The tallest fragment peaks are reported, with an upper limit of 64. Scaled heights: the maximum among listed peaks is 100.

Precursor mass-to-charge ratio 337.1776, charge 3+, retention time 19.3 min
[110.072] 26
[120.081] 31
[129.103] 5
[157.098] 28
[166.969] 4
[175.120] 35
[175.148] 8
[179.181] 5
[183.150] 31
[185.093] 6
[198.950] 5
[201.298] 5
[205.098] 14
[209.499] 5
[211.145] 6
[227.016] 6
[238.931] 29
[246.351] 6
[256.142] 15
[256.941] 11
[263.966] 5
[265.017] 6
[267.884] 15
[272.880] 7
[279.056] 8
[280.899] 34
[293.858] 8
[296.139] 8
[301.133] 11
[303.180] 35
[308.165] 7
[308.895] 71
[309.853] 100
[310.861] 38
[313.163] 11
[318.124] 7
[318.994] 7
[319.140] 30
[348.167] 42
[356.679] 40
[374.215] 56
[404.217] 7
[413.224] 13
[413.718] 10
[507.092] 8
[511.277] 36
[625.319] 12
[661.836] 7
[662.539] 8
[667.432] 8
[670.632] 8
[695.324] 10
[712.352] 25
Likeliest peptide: SPLSNHAQR, 99%
PTMs: none
Matched intensity: 45%
Organism: Homo sapiens
Order not shown by the fragments: none
Fragment matches: y1 = 175.120 | y2 = 303.180 | y3 = 374.215 | y4 = 511.277 | y4^2+ = 256.142 | y5 = 625.319 | y5^2+ = 313.163 | y6 = 712.352 | y6^2+ = 356.679 | y7^2+ = 413.224 | y8^3+ = 308.165 | b2 = 185.093 | y6-NH3 = 695.324 | y6-NH3^2+ = 348.167 | y7-H2O^2+ = 404.217 | a2 = 157.098 | internal-PL-CO = 183.150 | internal-PL = 211.145 | imm. H = 110.072

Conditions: The sample was taken from Homo sapiens. Digest: trypsin. Fragmentation mode: HCD.